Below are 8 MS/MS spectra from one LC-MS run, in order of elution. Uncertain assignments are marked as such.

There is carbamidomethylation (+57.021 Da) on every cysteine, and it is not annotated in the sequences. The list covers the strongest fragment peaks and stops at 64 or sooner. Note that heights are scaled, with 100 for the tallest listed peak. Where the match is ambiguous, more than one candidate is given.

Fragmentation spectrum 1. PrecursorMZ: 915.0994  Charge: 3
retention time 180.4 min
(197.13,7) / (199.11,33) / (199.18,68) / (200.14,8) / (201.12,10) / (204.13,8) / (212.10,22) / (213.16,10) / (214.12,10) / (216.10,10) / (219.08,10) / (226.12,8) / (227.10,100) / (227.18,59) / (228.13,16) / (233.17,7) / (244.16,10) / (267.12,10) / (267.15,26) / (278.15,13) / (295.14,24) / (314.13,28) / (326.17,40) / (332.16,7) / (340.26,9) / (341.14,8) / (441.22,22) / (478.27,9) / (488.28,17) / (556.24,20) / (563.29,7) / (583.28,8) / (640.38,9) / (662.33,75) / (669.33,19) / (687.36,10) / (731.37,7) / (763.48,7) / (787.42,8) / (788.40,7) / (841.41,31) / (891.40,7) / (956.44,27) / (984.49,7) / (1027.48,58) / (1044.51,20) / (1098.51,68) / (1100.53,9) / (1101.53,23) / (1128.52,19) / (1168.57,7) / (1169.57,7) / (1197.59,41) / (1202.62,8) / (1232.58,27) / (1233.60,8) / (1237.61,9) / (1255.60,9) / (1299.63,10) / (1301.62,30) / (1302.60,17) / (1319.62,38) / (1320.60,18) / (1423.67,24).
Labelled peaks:
199.11: int. PE-CO
199.18: a2
219.08: int. MS
227.10: int. PE
227.18: b2
278.15: y2
314.13: int. SPE
326.17: int. PEV
340.26: b3
441.22: y3
556.24: y4
583.28: int. PEVAAD
640.38: b5
669.33: y5
787.42: b6
841.41: y7
956.44: y8
1027.48: y9
1044.51: b8
1098.51: y10
1101.53: b9
1197.59: y11
1232.58: b10
1301.62: b11-H2O
1302.60: b11-NH3
1319.62: b11
1423.67: y13
Match: LILYHM[Oxidation]EQGMSPEVAADTALDYMK selected as M+1 0.98
Mods: oxidation on M6 | Calculated monoisotopic mass: 2741.2751 Da | Intensity explained: 65% | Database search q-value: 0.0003 | Taxon: Taeniopygia guttata

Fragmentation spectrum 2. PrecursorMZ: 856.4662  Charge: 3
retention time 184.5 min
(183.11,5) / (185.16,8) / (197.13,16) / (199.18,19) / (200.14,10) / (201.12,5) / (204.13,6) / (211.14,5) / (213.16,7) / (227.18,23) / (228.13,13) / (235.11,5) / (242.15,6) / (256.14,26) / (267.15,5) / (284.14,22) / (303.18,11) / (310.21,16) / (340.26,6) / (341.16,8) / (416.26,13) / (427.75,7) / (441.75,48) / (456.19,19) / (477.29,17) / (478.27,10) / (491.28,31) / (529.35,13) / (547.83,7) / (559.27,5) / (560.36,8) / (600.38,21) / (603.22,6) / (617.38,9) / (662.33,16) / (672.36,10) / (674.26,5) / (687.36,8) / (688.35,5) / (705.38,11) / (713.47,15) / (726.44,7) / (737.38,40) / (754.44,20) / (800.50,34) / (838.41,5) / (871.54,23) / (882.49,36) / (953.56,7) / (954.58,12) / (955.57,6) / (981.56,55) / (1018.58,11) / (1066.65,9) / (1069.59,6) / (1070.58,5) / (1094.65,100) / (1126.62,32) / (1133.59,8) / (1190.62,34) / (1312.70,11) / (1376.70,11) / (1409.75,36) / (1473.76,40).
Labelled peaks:
183.11: int. SL-H2O
185.16: int. VI-CO
197.13: b2
199.18: int. LI-CO
200.14: int. QV-CO
201.12: int. SL
211.14: int. IP
213.16: int. VI
227.18: int. LI
228.13: int. QV
242.15: int. LQ
256.14: int. PW-CO
284.14: int. PW
303.18: y2
310.21: b3
341.16: int. PWG
416.26: y3
427.75: y8-NH3²⁺
441.75: b8²⁺
456.19: int. PWGD
491.28: b9²⁺
529.35: y4
547.83: b10²⁺
560.36: b5
600.38: y5
603.22: int. PWGDM[Oxidation]
617.38: b6
674.26: int. PWGDM[Oxidation]A
705.38: y13-CH4SO²⁺
713.47: y6
726.44: a7
737.38: y13²⁺
754.44: b7
800.50: y7
871.54: y8
882.49: b8
953.56: a9
981.56: b9
1018.58: y9
1066.65: a10
1094.65: b10
1126.62: y11-CH4SO
1133.59: y10
1190.62: y11
1312.70: y12-CH4SO
1376.70: y12
1409.75: y13-CH4SO
1473.76: y13
Match: [Delta:H(2)C(2)]-IGLIHGHQVIPWGDM[Oxidation]ASLALLQR 0.90
Mods: an acetaldehyde adduct on the N-terminus and oxidation on M15 | Calculated monoisotopic mass: 2566.3842 Da | Intensity explained: 88% | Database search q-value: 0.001

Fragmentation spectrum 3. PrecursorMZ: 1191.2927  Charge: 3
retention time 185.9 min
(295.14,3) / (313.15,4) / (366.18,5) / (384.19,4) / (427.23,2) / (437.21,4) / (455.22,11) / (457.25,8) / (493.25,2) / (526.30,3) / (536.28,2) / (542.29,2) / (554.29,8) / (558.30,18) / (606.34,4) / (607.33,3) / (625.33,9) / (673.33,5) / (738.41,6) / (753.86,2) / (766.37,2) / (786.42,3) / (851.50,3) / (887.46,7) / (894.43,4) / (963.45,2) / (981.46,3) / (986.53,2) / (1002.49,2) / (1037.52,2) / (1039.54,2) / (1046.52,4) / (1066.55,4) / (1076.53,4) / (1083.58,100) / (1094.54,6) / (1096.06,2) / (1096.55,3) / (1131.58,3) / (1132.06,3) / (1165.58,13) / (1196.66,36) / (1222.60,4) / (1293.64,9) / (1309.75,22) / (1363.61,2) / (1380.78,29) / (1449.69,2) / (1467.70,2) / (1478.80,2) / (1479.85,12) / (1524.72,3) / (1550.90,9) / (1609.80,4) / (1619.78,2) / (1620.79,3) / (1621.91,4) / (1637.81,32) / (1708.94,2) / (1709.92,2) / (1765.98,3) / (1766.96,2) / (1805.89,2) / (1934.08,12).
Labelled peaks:
313.15: int. PAGS
384.19: int. TPAN
455.22: int. PAGSAA
457.25: y4
493.25: b5
542.29: y10²⁺
558.30: y5
606.34: b6
673.33: y6
753.86: b16-H2O²⁺
766.37: b7
786.42: y7
887.46: y8
894.43: b8
963.45: b9-H2O
981.46: b9
986.53: y9
1002.49: b22-NH3²⁺
1037.52: b23-H2O²⁺
1046.52: b23²⁺
1066.55: y10-NH3
1076.53: b10-H2O
1083.58: y10
1094.54: b10
1096.06: b24²⁺
1096.55: b24²⁺+i
1131.58: b25²⁺
1165.58: b11
1196.66: y11
1222.60: b12
1293.64: b13
1309.75: y12
1380.78: y13
1449.69: b15-H2O
1467.70: b15
1479.85: y14
1524.72: b16
1550.90: y15
1609.80: a17
1619.78: b17-H2O
1620.79: b17-NH3
1621.91: y16
1637.81: b17
1765.98: y18
1805.89: b19
1934.08: y20
Match: GAVHQLCQSLAGASSGLPAGSAAVAILPVTLDTPANR selected as M+1 0.99
Mods: only the fixed ones | Calculated monoisotopic mass: 3569.8624 Da | Intensity explained: 87% | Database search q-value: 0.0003 | Taxon: Taeniopygia guttata

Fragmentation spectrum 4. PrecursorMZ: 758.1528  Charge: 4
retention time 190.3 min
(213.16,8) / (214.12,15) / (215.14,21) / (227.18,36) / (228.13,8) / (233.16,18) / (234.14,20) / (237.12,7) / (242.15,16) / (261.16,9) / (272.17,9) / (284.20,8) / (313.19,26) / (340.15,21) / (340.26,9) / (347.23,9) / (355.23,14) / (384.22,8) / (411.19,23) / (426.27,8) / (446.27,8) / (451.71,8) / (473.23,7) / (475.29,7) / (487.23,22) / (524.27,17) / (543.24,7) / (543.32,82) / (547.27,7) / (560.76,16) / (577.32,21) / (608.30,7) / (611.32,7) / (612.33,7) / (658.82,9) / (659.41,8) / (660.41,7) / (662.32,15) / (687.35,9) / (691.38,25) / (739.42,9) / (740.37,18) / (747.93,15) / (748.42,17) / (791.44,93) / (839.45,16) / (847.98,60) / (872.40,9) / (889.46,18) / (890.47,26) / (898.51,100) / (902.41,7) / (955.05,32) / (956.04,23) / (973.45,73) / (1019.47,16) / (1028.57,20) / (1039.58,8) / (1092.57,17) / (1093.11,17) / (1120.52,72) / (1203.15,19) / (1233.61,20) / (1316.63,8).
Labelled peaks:
215.14: int. LT
227.18: int. IL
233.16: int. FL-CO
261.16: int. FL
272.17: y5²⁺
446.27: y4
451.71: b9²⁺
487.23: b10²⁺
543.32: y5
560.76: b11²⁺
577.32: y9²⁺
608.30: b12-H2O²⁺
658.82: b13-H2O²⁺
691.38: y11²⁺
739.42: y12-NH3²⁺
747.93: y12²⁺
791.44: y13²⁺
847.98: y14²⁺
898.51: y15²⁺
902.41: b9
955.05: y16²⁺
973.45: b10
1028.57: y17²⁺
1120.52: b11
1233.61: b12
1316.63: b13-H2O
Match: TPFAAHGYGAFLTLSILDRYYKPGITR selected as M+1 0.90
Mods: none | Calculated monoisotopic mass: 3027.5971 Da | Intensity explained: 61% | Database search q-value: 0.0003 | Taxon: Taeniopygia guttata

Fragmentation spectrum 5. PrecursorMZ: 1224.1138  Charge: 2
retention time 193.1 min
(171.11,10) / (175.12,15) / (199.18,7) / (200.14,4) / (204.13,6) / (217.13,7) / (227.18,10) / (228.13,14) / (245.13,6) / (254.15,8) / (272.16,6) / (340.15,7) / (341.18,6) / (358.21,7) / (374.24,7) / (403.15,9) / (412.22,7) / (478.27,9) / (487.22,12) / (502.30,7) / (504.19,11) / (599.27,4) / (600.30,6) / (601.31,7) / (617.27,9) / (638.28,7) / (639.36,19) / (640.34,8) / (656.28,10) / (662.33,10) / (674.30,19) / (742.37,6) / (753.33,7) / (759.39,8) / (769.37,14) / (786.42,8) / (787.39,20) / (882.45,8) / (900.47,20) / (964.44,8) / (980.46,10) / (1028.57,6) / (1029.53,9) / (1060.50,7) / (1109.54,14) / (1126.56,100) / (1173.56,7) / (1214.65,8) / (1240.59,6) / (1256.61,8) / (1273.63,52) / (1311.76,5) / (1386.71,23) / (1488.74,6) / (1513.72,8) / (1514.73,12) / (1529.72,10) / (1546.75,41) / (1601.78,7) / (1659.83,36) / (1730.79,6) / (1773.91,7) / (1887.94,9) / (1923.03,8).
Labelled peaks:
171.11: b2
199.18: int. IL-CO
200.14: int. NL-CO
217.13: int. FP-CO
227.18: int. IL
228.13: int. NL
245.13: int. FP
254.15: b3-H2O
272.16: b3
341.18: b4-H2O
358.21: int. LFP
374.24: y3
403.15: int. SAED
412.22: b5-H2O
502.30: y4
639.36: y5
656.28: b7-H2O
674.30: b7
753.33: int. PENFHQ
759.39: a8
769.37: b8-H2O
786.42: y6
787.39: b8
882.45: b9-H2O
900.47: b9
964.44: b17-NH3²⁺
1029.53: y8
1060.50: b10
1109.54: y9-NH3
1126.56: y9
1256.61: y10-NH3
1273.63: y10
1386.71: y11
1529.72: y12-NH3
1546.75: b14
1659.83: y13
1887.94: y15
Match: GLTSAEDILCLFPENFHQNLK selected as M+1 0.99
Mods: only the fixed ones | Calculated monoisotopic mass: 2445.1998 Da | Intensity explained: 73% | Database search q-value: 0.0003

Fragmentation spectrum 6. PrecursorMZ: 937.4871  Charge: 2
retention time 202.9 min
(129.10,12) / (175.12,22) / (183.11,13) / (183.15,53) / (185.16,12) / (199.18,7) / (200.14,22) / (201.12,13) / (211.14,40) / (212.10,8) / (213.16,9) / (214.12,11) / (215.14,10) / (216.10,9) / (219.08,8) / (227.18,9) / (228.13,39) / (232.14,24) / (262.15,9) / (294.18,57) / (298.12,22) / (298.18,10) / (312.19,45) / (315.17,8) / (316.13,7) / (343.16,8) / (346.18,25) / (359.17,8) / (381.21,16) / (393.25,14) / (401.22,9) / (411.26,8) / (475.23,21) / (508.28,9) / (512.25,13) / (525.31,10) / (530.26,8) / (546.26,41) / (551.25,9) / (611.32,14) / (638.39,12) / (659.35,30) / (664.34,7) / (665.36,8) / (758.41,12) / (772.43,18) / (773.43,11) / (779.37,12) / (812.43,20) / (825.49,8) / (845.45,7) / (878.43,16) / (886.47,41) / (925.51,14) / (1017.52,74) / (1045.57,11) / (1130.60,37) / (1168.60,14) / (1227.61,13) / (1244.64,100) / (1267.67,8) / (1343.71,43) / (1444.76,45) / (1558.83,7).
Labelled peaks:
175.12: y1
183.11: int. TV-H2O
183.15: int. PI-CO
199.18: int. LL-CO
200.14: int. NL-CO
201.12: int. TV
211.14: int. PI
214.12: int. VN
215.14: int. IT
219.08: b2
227.18: int. LL
228.13: int. NL
232.14: y2
294.18: int. PIT-H2O
298.12: b3-H2O
298.18: int. SPI
312.19: int. PIT
315.17: int. TVN
316.13: b3
346.18: y3
359.17: int. NLM
411.26: int. PITV
475.23: y4
512.25: b5-H2O
530.26: b5
546.26: y5
611.32: b6-H2O
638.39: int. PITVNL
659.35: y6
772.43: y7
886.47: y8
1017.52: y9
1130.60: y10
1227.61: y11-NH3
1244.64: y11
1343.71: y12
1444.76: y13
Match: MSPITVNLMNLLAENGR selected as M+1 0.50; else MSPLTVNLMNLLAENGR selected as M+1 0.50
The I/L forms fit the peaks equally well.

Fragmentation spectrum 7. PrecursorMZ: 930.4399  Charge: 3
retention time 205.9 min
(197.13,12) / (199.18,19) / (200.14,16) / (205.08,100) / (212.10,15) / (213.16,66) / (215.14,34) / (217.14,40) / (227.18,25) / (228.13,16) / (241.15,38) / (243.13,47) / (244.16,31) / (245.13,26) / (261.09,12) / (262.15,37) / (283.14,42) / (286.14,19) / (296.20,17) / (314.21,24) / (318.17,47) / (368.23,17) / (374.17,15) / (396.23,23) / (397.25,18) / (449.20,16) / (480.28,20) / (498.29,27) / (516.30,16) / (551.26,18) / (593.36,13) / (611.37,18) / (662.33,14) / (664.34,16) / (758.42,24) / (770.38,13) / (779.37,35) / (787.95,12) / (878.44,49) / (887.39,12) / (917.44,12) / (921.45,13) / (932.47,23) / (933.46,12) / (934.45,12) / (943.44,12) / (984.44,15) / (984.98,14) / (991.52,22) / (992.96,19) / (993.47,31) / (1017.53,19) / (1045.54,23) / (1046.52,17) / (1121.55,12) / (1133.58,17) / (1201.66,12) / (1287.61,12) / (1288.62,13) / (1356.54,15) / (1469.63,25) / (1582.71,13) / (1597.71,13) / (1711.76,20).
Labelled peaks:
205.08: y2
213.16: b2
296.20: b3-H2O
314.21: b3
318.17: y3
374.17: int. LEM
397.25: b4-H2O
449.20: y4
498.29: b5-H2O
516.30: b5
611.37: b6-H2O
984.44: b16-H2O²⁺
Match: VITTTLNYM[Oxidation]N[Deamidated]QQFHNYILEMLGE 0.25; else VITTTLN[Deamidated]YM[Oxidation]NQQFHNYILEMLGE 0.20; else VITTTLNYM[Oxidation]NQQFHN[Deamidated]YILEMLGE 0.15; else VITTTLNYM[Oxidation]NQQFHNYILEMLGE selected as M+1 0.10; else other 0.30
Deamidation and a 13C precursor both add about 1 Da.

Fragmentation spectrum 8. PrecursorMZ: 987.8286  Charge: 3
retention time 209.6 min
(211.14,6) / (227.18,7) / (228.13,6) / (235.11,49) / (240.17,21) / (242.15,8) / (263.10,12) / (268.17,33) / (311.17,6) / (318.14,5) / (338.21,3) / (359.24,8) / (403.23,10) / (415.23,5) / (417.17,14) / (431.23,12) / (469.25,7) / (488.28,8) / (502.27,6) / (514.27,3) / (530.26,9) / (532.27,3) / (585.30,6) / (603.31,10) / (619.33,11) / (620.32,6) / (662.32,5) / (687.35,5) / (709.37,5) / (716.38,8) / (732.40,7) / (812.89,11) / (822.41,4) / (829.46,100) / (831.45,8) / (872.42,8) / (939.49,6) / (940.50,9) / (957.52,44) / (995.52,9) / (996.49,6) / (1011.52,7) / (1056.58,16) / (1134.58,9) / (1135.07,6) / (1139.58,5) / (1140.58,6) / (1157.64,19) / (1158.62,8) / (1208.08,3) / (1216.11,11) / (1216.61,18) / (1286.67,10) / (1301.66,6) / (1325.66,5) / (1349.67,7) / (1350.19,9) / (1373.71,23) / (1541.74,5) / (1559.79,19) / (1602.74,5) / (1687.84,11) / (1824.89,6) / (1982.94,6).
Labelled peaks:
211.14: int. PI
228.13: int. VQ
235.11: a2
263.10: b2
268.17: int. PGI
359.24: y3
415.23: y7²⁺
417.17: b4
431.23: int. PGIY
488.28: y4
502.27: a5
530.26: b5
532.27: int. PGIYT
603.31: int. PGIYTA
619.33: y5
687.35: y12²⁺
732.40: y6
829.46: y7
939.49: y8-H2O
940.50: y8-NH3
957.52: y8
1056.58: y9
1134.58: y20²⁺
1157.64: y10
1216.11: y21²⁺
1216.61: y21²⁺+i
1286.67: y11
1349.67: y24²⁺
1373.71: y12
1559.79: y13
1687.84: y14
1824.89: y15
1982.94: y17
Match: DFPGIYTAISAHQWSETVQPIMEALR selected as M+1 0.98
Mods: none | Calculated monoisotopic mass: 2959.4538 Da | Intensity explained: 71% | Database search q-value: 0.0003 | Taxon: Taeniopygia guttata

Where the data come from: The sample comes from Taeniopygia guttata. Gonads dounced in RIPA buffer, 150 µg protein run on NuPAGE gel, 4 molecular-weight fractions per sample, in-gel trypsin digestion, StageTip desalting; EASY-nLC 1200 C18 215-min gradient, Q Exactive HF Top20 DDA, MaxQuant LFQ. Conditions of this sample: run type: fraction series; extract: RIPA buffer protein extract, SDS-PAGE in-gel tryptic digest. The digesting enzyme was trypsin. MS2 fragmentation method: HCD.